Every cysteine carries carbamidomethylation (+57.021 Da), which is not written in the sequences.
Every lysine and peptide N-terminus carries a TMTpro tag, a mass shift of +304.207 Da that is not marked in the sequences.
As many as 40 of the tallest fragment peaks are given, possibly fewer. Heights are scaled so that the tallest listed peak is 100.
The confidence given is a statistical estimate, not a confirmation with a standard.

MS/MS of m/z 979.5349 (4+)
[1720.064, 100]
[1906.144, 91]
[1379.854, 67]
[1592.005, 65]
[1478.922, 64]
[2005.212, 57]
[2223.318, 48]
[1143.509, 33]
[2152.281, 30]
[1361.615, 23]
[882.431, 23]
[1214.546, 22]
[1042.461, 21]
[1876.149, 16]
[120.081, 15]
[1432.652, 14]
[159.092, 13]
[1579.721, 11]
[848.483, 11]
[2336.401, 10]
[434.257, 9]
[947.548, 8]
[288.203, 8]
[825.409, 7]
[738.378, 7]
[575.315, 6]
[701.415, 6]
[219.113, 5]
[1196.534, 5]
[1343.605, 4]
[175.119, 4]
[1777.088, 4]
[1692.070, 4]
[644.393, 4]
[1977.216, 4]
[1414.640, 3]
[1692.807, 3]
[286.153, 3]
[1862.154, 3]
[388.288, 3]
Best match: EPLGFVKVLQWVFAIFAFATCGSYTGELR [secure, 99%]
Mods: only the fixed ones; Calculated monoisotopic mass: 3914.1090 Da; Explained intensity: 97%; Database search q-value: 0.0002; Residues the ladder does not order: P2-L3, T25-E27
What each peak is:
120.081	imm(F)
159.092	imm(W)
175.119	y(1)
219.113	internal-FA
286.153	internal-WV
288.203	y(2)
434.257	b(1)
575.315	y(5)
644.393	b(3)
701.415	b(4)
738.378	y(6)
825.409	y(7)
848.483	b(5)
882.431	y(8)
947.548	b(6)
1042.461	y(9)
1143.509	y(10)
1196.534	y(11)-H2O
1214.546	y(11)
1343.605	y(12)-H2O
1361.615	y(12)
1379.854	b(7)
1414.640	y(13)-H2O
1432.652	y(13)
1478.922	b(8)
1579.721	y(14)
1592.005	b(9)
1692.070	a(10)
1692.807	y(15)
1720.064	b(10)
1906.144	b(11)
1977.216	a(12)
2005.212	b(12)
2152.281	b(13)
2223.318	b(14)
2336.401	b(15)

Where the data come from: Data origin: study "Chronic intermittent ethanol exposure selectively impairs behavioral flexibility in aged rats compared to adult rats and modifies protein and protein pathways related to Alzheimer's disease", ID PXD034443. The sample material stems from Rattus norvegicus. Sample details: material: hippocampus; time: aged (70 weeks old at start); tmt mix: ethanol gavage and water gavage rats; fraction: 24. Protein cleavage by trypsin. Analysis was carried out on Q Exactive HF.